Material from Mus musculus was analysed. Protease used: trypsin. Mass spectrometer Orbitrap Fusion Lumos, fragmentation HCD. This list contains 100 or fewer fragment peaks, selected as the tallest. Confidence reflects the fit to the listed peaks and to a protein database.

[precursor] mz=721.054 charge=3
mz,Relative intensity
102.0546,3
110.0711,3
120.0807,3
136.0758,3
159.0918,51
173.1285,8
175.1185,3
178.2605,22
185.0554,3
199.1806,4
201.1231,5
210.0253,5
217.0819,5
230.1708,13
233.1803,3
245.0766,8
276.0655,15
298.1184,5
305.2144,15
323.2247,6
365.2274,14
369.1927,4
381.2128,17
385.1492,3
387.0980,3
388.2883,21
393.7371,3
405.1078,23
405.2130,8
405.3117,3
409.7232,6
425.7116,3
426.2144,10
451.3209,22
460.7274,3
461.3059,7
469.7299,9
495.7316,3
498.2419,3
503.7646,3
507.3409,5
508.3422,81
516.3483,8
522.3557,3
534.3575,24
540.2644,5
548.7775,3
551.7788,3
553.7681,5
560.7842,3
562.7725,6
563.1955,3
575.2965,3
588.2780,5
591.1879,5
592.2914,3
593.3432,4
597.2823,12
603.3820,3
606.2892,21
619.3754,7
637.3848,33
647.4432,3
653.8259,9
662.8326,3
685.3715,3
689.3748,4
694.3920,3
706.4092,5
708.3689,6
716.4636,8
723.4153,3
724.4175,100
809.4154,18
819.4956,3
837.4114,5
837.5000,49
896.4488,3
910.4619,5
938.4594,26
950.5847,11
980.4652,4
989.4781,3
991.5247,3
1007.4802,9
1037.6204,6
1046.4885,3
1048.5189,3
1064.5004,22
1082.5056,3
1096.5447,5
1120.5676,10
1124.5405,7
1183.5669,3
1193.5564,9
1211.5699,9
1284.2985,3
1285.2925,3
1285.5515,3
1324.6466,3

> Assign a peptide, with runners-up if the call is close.
TK(+304.21)C(+57.02)DEWSIISEGK(+304.21)
Estimated confidence: secure, 99%

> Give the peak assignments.
724.4175,y4
508.3422,y2
159.0918,Imm-W
837.5000,y5
637.3848,y3
938.4594,b5
534.3575,b2
405.1078,internal C(+57.02)DE
451.3209,y1
606.2892,b7++
809.4154,b4
276.0655,internal C(+57.02)D
305.2144,cleaved tag
597.2823,b7-H2O++
950.5847,y6
1193.5564,b7-H2O
1211.5699,b7
653.8259,b8-H2O++
469.7299,b5++
245.0766,internal DE
516.3483,b2-H2O
405.2130,b4++
173.1285,internal SI-CO
1124.5405,b6
619.3754,y3-H2O
1037.6204,y7
562.7725,b6++
708.3689,internal K(+304.21)C(+57.02)D
553.7681,b6-H2O++
217.0819,internal SE
706.4092,y4-H2O
837.4114,internal K(+304.21)C(+57.02)DE
201.1231,internal SI
910.4619,a5
1096.5447,a6
591.1879,internal C(+57.02)DEW
593.3432,internal K(+304.21)C(+57.02)
460.7274,b5-H2O++
662.8326,b8++
694.3920,b3
387.0980,internal C(+57.02)DE-H2O
102.0546,Imm-E
819.4956,y5-H2O
1324.6466,b8

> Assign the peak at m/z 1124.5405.
The identity of the m/z 1124.5405 peak is b6: the first 6 residues (TKCDEW), charge 1+.